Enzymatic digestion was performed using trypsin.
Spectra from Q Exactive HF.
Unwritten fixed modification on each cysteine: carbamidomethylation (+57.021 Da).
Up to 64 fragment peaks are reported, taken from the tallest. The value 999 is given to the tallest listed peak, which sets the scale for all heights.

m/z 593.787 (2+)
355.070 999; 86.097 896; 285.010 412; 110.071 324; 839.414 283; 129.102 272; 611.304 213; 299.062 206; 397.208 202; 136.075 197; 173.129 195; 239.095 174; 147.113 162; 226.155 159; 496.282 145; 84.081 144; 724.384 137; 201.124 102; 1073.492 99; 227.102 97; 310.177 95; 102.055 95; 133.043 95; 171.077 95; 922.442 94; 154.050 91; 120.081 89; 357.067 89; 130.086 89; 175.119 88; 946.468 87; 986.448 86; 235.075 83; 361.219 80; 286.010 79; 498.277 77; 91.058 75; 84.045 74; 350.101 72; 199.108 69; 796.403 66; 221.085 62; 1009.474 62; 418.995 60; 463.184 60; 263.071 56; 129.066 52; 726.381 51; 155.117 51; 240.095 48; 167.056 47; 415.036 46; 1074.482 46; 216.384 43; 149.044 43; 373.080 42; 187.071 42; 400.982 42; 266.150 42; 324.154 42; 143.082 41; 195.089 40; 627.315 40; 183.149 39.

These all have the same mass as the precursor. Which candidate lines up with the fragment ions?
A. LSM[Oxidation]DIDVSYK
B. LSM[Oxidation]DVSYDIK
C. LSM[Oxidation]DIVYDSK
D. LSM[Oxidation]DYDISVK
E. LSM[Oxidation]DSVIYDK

Option A. Compare the matched b and y ions: 11 for A, 7 for B, 8 for C, 7 for D and 7 for E.

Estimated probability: 99%
What each peak is:
84.081	K-NH3 immonium
86.097	L/I immonium
129.102	y1-H2O
130.086	y1-NH3
136.075	Y immonium
147.113	y1
173.129	a2
201.124	b2
310.177	y2
350.101	int. SM[Oxidation]D
397.208	y3
463.184	b4
496.282	y4
611.304	y5
724.384	y6
839.414	y7
986.448	y8
1073.492	y9